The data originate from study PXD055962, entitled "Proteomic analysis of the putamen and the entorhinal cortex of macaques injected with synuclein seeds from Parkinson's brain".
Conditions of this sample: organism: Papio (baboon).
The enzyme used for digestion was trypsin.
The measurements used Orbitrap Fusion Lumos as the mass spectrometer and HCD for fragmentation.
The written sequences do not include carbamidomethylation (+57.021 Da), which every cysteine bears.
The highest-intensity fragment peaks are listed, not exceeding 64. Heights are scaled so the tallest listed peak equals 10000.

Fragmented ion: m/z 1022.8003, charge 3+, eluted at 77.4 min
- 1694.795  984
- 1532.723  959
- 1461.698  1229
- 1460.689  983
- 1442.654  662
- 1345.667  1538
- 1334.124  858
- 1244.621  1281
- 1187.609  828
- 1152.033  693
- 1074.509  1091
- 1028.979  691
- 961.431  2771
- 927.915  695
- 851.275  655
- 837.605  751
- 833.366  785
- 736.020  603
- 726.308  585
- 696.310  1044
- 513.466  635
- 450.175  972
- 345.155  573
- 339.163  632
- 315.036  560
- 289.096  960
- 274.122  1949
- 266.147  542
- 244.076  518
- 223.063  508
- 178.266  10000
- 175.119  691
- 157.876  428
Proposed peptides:
#1 LCQSFQTFSICYADTGLLGAHFVCDR	confident, 99%
Modified residues: only the fixed ones | Monoisotopic mass: 3065.3834 Da | Precursor error: -1.4 ppm | Residues the ladder does not order: L1-C2, Q3-Q6, T7-I10, Y12-A13, G19-A20, F22-V23, C24-D25
Peak labels: 961.431 y8 | 274.122 b2 | 1345.667 y12 | 1244.621 y11 | 1461.698 y13 M+1 | 1074.509 y9 | 696.310 y5 | 1694.795 y15 | 1460.689 y13 | 450.175 y3 | 289.096 int CQ | 1187.609 y10 | 833.366 y6 | 927.915 y16 2+ | 1152.033 y20 2+ | 175.119 y1